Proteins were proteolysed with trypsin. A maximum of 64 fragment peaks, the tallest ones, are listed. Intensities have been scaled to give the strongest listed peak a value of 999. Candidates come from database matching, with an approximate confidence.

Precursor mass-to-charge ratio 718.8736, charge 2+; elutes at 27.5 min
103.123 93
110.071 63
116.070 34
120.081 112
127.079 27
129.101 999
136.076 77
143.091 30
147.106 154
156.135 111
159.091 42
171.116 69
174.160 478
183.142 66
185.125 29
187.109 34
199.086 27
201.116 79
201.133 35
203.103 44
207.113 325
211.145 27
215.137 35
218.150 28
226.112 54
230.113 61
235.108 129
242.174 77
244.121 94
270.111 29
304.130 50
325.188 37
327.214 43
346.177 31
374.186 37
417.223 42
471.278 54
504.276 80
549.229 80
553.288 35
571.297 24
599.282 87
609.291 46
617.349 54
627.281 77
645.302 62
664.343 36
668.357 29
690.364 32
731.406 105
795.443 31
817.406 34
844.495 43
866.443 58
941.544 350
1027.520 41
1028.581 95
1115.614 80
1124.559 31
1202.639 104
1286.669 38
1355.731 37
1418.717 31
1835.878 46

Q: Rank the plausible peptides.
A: SFSSSPINLSAQAK (firm, 99%)

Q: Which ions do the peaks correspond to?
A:
120.081: F immonium
129.101: y1-H2O
207.113: a2
218.150: y2
235.108: b2
304.130: b3-H2O
325.188: internal PIN
471.278: y9^2+
504.276: y5
731.406: y7
844.495: y8
941.544: y9
1028.581: y10
1115.614: y11
1202.639: y12

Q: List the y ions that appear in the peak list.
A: y2, y5, y7, y8, y9, y10, y11 and y12.

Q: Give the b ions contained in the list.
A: b2.

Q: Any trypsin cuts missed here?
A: No, none.